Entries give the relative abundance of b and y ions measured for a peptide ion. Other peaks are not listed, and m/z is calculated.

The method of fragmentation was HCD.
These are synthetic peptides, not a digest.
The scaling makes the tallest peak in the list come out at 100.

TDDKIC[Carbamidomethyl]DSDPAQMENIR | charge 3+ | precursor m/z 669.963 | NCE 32
175.119	18 (y1+)
217.082	16 (b2+)
288.203	8 (y2+)
331.668	2 (y5++)
332.109	8 (b3+)
395.697	4 (y6++)
402.246	22 (y3+)
424.676	3 (b7++)
460.204	16 (b4+)
468.192	2 (b8++)
479.742	49 (y8++)
525.706	11 (b9++)
531.289	49 (y4+)
573.288	30 (b5+)
609.751	2 (b11++)
662.329	100 (y5+)
673.780	1 (b12++)
733.319	11 (b6+)
790.388	95 (y6+)
848.345	8 (b7+)
861.425	43 (y7+)
896.404	2 (y15++)
917.385	3 (b16++)
935.378	4 (b8+)
958.477	46 (y8+)
1050.404	56 (b9+)
1073.504	2 (y9+)
1160.536	2 (y10+)
1218.494	7 (b11+)
1346.553	1 (b12+)

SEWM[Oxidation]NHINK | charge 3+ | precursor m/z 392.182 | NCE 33
147.113	71 (y1+)
217.082	77 (b2+)
256.153	6 (y4++)
261.156	100 (y2+)
313.174	11 (y5++)
374.240	38 (y3+)
386.692	29 (y6++)
403.161	2 (b3+)
479.732	24 (y7++)
511.299	34 (y4+)
625.342	42 (y5+)
772.377	32 (y6+)

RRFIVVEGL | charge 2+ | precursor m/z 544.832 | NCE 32
132.102	22 (y1+)
189.123	33 (y2+)
336.719	28 (b5++)
386.253	28 (b6++)
450.774	100 (b7++)
479.285	28 (b8++)
672.430	11 (b5+)
771.499	6 (b6+)
900.541	6 (b7+)

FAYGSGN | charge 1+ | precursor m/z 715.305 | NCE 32
133.061	47 (y1+)
190.082	56 (y2+)
219.113	98 (b2+)
277.114	50 (y3+)
334.136	59 (y4+)
382.176	25 (b3+)
439.198	14 (b4+)
497.199	100 (y5+)

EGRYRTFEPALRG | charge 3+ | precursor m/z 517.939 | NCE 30
232.140	2 (y2+)
257.161	29 (y5++)
331.672	12 (b5++)
343.172	4 (b3+)
345.224	4 (y3+)
382.196	4 (b6++)
416.262	9 (y4+)
455.730	7 (b7++)
513.314	100 (y5+)
520.251	47 (b8++)
523.791	4 (y9++)
568.778	1 (b9++)
604.296	21 (b10++)
605.322	11 (y10++)
642.357	9 (y6+)
660.838	16 (b11++)
789.425	12 (y7+)
890.473	4 (y8+)

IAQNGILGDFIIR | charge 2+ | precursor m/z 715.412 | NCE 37
175.119	28 (y1+)
185.128	13 (b2+)
288.203	9 (y2+)
313.187	7 (b3+)
401.287	4 (y3+)
484.251	6 (b5+)
548.355	59 (y4+)
663.382	8 (y5+)
720.404	64 (y6+)
833.488	100 (y7+)
1003.594	42 (y9+)
1117.636	41 (y10+)
1245.695	5 (y11+)
1316.732	4 (y12+)